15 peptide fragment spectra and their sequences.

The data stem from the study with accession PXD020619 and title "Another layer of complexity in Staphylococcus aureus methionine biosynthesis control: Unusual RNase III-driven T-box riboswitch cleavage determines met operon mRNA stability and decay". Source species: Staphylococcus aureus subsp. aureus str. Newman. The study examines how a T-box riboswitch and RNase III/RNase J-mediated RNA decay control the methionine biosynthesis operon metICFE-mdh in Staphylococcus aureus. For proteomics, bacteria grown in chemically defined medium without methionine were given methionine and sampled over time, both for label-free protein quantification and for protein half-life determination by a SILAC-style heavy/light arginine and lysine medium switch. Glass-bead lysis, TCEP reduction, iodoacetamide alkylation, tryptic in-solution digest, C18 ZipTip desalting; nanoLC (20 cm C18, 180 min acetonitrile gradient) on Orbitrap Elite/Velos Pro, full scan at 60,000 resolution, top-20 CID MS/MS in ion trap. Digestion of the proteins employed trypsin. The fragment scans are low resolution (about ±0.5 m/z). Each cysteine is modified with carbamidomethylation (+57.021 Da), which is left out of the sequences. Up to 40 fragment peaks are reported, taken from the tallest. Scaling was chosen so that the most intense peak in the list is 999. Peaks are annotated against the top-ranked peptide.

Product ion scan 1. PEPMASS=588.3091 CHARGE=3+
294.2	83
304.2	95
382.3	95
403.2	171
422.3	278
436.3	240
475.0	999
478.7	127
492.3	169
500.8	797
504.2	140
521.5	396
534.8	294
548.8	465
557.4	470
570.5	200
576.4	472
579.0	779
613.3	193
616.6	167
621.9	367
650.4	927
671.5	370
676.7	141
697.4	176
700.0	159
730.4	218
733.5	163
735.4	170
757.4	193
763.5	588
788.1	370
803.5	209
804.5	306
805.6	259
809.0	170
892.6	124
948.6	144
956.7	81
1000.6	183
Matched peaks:
| m/z | ion |
|---|---|
| 294.2 | y2 |
| 304.2 | b2 |
| 382.3 | y7^2 |
| 422.3 | y4 |
| 436.3 | b7^2 |
| 500.8 | b8^2 |
| 504.2 | y9^2 |
| 521.5 | y5 |
| 557.4 | b9^2 |
| 616.6 | y11-H2O^2 |
| 621.9 | b10^2 |
| 650.4 | y6 |
| 671.5 | b11^2 |
| 700.0 | b12^2 |
| 730.4 | y13^2 |
| 735.4 | b13^2 |
| 757.4 | b6 |
| 763.5 | y7 |
| 892.6 | y8 |
| 1000.6 | b8 |
Candidates, best first:
#1 FRPINENELEVGAFK | 99%
Modified residues: none | Precursor error: +0.3 ppm

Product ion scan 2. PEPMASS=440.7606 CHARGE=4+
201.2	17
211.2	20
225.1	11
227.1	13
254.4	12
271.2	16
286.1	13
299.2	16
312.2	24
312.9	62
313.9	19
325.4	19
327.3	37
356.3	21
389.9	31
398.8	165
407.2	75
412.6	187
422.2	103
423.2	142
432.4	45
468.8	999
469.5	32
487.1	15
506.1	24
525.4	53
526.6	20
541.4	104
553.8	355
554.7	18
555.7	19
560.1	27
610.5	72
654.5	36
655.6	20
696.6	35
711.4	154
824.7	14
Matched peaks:
| m/z | ion |
|---|---|
| 412.6 | b4 or b8^2 |
| 468.8 | y7^2 |
| 525.4 | y8^2 |
| 541.4 | b5 |
| 553.8 | y9^2 |
| 610.5 | y10^2 |
| 654.5 | b6 |
| 655.6 | b6 isotope |
| 711.4 | b7 |
Candidates, best first:
#1 KLGIELGIPEHLVWR | 99%
Modified residues: none | Precursor error: -0.7 ppm

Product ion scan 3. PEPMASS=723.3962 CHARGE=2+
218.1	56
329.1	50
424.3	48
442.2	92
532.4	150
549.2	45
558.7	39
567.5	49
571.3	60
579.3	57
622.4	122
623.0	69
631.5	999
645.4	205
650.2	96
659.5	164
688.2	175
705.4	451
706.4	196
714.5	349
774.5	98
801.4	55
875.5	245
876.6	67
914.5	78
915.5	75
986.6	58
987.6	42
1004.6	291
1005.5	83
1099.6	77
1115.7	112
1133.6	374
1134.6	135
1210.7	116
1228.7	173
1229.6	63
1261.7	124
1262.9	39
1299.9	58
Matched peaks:
| m/z | ion |
|---|---|
| 218.1 | y2 |
| 329.1 | y3-H2O |
| 424.3 | b4-H2O |
| 442.2 | b4 |
| 532.4 | y5 |
| 567.5 | y10^2 |
| 571.3 | b5 |
| 622.4 | y11-H2O^2 |
| 631.5 | y11^2 |
| 645.4 | y6 |
| 688.2 | y12^2 |
| 714.5 | parent-H2O^2 |
| 774.5 | y7 |
| 801.4 | b7 |
| 875.5 | y8 |
| 876.6 | y8 isotope |
| 914.5 | b8 |
| 986.6 | y9-H2O |
| 1004.6 | y9 |
| 1005.5 | y9 isotope |
| 1099.6 | b10 |
| 1133.6 | y10 |
| 1134.6 | y10 isotope |
| 1210.7 | b11-H2O |
| 1228.7 | b11 |
| 1229.6 | b11 isotope |
| 1261.7 | y11 |
| 1262.9 | y11 isotope |
| 1299.9 | b12 |
Candidates, best first:
#1 AIKEETELGKEAK | 99%
Modified residues: none | Precursor error: +0.4 ppm

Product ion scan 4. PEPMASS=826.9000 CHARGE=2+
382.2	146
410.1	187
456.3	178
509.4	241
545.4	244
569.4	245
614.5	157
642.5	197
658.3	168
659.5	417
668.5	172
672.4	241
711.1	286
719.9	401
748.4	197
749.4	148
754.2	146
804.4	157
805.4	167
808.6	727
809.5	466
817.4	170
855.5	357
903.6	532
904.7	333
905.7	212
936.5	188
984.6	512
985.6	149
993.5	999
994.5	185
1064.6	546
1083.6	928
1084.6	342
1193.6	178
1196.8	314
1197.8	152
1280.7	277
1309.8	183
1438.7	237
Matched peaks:
| m/z | ion |
|---|---|
| 382.2 | y3 |
| 545.4 | y4 |
| 642.5 | y5-NH3 or b7-H2O |
| 659.5 | y5 |
| 719.9 | y13^2 |
| 804.4 | y6-H2O |
| 805.4 | y6-NH3 |
| 936.5 | y7 |
| 993.5 | y8 |
| 994.5 | b10 |
| 1064.6 | y9 |
| 1193.6 | y10 |
| 1280.7 | y11 |
| 1438.7 | y13 |
Candidates, best first:
#1 TISASEAGNYNYIHI | 99%
Modified residues: none | Precursor error: +0.8 ppm

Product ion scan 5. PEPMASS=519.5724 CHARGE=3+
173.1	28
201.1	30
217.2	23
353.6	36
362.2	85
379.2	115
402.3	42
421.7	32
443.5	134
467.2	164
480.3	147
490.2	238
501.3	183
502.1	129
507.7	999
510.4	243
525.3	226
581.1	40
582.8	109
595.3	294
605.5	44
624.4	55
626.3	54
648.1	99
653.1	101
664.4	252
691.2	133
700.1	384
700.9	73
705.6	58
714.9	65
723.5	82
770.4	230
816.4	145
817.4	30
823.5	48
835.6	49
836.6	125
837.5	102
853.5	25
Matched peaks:
| m/z | ion |
|---|---|
| 362.2 | y6^2 or y3-NH3 |
| 379.2 | y3 |
| 443.5 | y10^3 or y7^2 |
| 480.3 | y4 |
| 490.2 | b4-H2O |
| 525.3 | y8^2 |
| 582.8 | y9^2 |
| 595.3 | y5 |
| 664.4 | y10^2 |
| 714.9 | y11^2 |
| 723.5 | y6 |
| 816.4 | b6-H2O |
| 817.4 | b6-H2O isotope |
Candidates, best first:
#1 QTYDYYKDTFGR | 99%
Modified residues: none | Precursor error: +0.7 ppm

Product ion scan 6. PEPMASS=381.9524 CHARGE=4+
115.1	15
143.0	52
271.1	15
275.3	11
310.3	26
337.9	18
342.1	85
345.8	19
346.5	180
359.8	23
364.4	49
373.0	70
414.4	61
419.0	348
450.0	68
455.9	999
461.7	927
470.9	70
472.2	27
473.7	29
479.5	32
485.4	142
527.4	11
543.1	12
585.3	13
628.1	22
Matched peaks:
| m/z | ion |
|---|---|
| 143.0 | b2 |
| 414.4 | y7^2 |
| 419.0 | y11^3 |
| 461.7 | b9^2 or y12^3 |
| 470.9 | y8^2 |
| 485.4 | y13^3 |
| 628.1 | y11^2 |
Candidates, best first:
#1 AAQSNLIHSNKADR | 99%
Modified residues: none | Precursor error: +0.0 ppm

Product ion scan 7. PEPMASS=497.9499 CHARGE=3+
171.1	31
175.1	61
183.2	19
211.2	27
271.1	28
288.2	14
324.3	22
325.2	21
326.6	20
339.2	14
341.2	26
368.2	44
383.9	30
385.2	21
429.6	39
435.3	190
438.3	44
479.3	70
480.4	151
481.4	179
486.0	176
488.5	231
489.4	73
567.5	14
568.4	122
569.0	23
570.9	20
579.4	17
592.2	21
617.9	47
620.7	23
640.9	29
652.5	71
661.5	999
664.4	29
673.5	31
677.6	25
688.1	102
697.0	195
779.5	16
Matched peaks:
| m/z | ion |
|---|---|
| 171.1 | b2 |
| 435.3 | y11-H2O^3 |
| 568.4 | y9^2 |
| 617.9 | y10^2 |
| 661.5 | y11^2 |
| 673.5 | b12^2 |
| 688.1 | y12-H2O^2 |
| 697.0 | y12^2 |
Candidates, best first:
#1 VASVNIMNYKPKK | 90%
Modified residues: none | Precursor error: -0.0 ppm

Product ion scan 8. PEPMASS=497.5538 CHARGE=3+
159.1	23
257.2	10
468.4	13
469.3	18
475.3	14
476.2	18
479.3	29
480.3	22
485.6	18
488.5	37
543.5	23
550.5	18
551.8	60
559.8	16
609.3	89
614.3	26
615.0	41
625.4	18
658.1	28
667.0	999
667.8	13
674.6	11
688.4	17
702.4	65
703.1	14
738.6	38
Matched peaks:
| m/z | ion |
|---|---|
| 159.1 | b2 |
| 551.8 | y8^2 |
| 609.3 | y9^2 |
| 667.0 | y10^2 |
| 702.4 | y11^2 |
Candidates, best first:
#1 SADDLCDYFKEK | 90%
Modified residues: only the fixed ones | Precursor error: +0.0 ppm

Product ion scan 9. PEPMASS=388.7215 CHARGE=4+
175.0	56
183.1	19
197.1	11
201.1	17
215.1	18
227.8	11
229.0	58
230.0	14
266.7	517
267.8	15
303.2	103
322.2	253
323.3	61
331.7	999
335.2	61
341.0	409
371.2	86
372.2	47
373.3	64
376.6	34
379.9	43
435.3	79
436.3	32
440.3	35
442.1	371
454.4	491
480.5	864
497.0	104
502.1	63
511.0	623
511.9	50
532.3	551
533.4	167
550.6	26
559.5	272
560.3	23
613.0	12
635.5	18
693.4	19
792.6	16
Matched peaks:
| m/z | ion |
|---|---|
| 175.0 | y1 |
| 266.7 | y4^2 |
| 303.2 | b8^3 |
| 322.2 | y2 |
| 341.0 | b9^3 |
| 435.3 | y3 |
| 436.3 | y3 isotope |
| 442.1 | y11^3 |
| 454.4 | b8^2 |
| 480.5 | y12^3 |
| 511.0 | b9^2 |
| 532.3 | y4 |
| 533.4 | y4 isotope |
| 559.5 | b10^2 |
Candidates, best first:
#1 IDVKGEHQLPLFR | 99%
Modified residues: none | Precursor error: -0.0 ppm

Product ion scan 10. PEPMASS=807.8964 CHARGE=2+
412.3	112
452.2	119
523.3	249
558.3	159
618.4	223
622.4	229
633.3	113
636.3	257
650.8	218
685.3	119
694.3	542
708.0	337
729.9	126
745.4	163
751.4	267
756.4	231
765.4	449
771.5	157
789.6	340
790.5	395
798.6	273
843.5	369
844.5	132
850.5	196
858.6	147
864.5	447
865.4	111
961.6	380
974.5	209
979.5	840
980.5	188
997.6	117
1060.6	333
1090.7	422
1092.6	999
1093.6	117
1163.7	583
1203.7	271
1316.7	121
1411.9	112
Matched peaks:
| m/z | ion |
|---|---|
| 452.2 | b4 |
| 523.3 | b5 |
| 618.4 | y5 or b6-H2O |
| 636.3 | b6 |
| 650.8 | y11^2 |
| 708.0 | y12^2 |
| 751.4 | b7 |
| 765.4 | y6 |
| 850.5 | b8 |
| 864.5 | y7 |
| 865.4 | y7 isotope |
| 979.5 | y8 |
| 997.6 | b9 |
| 1092.6 | y9 |
| 1093.6 | y9 isotope |
| 1163.7 | y10 |
Candidates, best first:
#1 AENHAIDVFSENLR | 99%
Modified residues: none | Precursor error: -1.0 ppm

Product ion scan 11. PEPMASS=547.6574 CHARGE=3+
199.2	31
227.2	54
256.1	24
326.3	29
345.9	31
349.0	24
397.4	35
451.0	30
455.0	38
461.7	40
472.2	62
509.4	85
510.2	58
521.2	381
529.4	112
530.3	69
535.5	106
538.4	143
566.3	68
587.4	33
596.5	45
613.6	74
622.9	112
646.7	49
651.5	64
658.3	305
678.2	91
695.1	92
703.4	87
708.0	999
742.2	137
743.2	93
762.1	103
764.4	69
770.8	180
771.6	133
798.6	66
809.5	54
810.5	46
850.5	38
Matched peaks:
| m/z | ion |
|---|---|
| 227.2 | b2 |
| 326.3 | b3 |
| 397.4 | b4 |
| 566.3 | y10^2 |
| 622.9 | y11^2 |
| 658.3 | y12^2 |
| 703.4 | y6 |
| 708.0 | y13^2 |
| 764.4 | y14^2 |
Candidates, best first:
#1 LLVALSNNLDKAEIK | 90%
Modified residues: none | Precursor error: -0.3 ppm

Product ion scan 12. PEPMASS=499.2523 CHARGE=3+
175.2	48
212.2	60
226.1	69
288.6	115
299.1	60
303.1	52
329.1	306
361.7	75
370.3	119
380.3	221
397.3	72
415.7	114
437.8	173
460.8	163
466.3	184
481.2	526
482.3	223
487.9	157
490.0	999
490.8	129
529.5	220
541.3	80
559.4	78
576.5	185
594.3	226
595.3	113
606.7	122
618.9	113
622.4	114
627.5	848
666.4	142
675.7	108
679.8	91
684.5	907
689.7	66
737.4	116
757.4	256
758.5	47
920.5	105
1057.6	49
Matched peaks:
| m/z | ion |
|---|---|
| 175.2 | y1 |
| 226.1 | b2-NH3 |
| 288.6 | b5^2 |
| 303.1 | y2 |
| 370.3 | b6^2 |
| 460.8 | y6^2 |
| 466.3 | y3 |
| 529.5 | y7^2 |
| 559.4 | b5-NH3 |
| 576.5 | b5 |
| 594.3 | y4 |
| 595.3 | y4 isotope |
| 627.5 | y9^2 |
| 684.5 | y10^2 |
| 757.4 | y5 |
| 758.5 | y5 isotope |
| 920.5 | y6 |
| 1057.6 | y7 |
Candidates, best first:
#1 KNPVHYYQYQR | 99%
Modified residues: none | Precursor error: -1.2 ppm

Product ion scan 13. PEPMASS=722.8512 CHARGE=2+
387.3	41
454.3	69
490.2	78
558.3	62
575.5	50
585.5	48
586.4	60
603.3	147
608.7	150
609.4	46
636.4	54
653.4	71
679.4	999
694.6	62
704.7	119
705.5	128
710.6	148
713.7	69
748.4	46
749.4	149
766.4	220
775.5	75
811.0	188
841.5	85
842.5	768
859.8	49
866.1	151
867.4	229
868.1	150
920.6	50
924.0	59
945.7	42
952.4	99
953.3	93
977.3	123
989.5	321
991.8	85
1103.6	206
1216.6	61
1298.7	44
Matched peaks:
| m/z | ion |
|---|---|
| 454.3 | y3 |
| 575.5 | a5 |
| 585.5 | b5-H2O |
| 586.4 | b5-NH3 |
| 603.3 | b5 |
| 679.4 | y5 |
| 748.4 | b6-H2O |
| 749.4 | b6-NH3 |
| 766.4 | b6 |
| 842.5 | y6 |
| 989.5 | y7 |
| 1103.6 | y8 |
| 1216.6 | y9 |
| 1298.7 | b10 |
Candidates, best first:
#1 IDLNFYPQFCK | 99%
Modified residues: only the fixed ones | Precursor error: +1.5 ppm

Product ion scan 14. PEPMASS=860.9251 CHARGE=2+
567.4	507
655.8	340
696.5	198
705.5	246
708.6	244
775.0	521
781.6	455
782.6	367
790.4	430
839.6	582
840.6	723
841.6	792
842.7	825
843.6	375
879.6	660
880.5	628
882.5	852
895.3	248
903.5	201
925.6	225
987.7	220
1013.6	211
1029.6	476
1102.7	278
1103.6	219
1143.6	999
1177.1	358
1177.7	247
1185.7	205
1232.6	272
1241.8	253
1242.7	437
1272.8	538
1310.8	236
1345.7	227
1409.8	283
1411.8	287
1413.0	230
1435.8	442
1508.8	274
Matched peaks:
| m/z | ion |
|---|---|
| 567.4 | y5 |
| 775.0 | y13^2 |
| 781.6 | y7 |
| 839.6 | b7 |
| 882.5 | y8 |
| 1029.6 | y9 |
| 1143.6 | y10 |
| 1241.8 | b11 |
| 1272.8 | y11 |
| 1411.8 | b13 |
| 1413.0 | b13 isotope |
| 1435.8 | y12 |
Candidates, best first:
#1 ATIYENFTDVSGIYK | 99%
Modified residues: none | Precursor error: +0.0 ppm

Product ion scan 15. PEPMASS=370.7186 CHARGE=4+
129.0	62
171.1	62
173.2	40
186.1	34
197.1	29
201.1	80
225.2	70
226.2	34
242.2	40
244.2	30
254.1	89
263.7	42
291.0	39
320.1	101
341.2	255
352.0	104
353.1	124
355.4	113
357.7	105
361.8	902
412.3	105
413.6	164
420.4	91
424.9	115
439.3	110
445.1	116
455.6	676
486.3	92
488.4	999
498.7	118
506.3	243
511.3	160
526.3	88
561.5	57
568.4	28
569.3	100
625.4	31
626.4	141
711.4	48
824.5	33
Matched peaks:
| m/z | ion |
|---|---|
| 129.0 | y1-H2O |
| 171.1 | y3^2 |
| 225.2 | b2-NH3 |
| 242.2 | b2 |
| 244.2 | y2 |
| 263.7 | y5^2 |
| 320.1 | y6^2 |
| 341.2 | y3 |
| 412.3 | b7-H2O^2 |
| 498.7 | y9^2 |
| 506.3 | b9^2 |
| 526.3 | y5 |
| 561.5 | b10-H2O^2 |
| 711.4 | b6-NH3 |
| 824.5 | b7-NH3 |
Candidates, best first:
#1 QINKDELIGKPPK | 99%
Modified residues: none | Precursor error: -0.3 ppm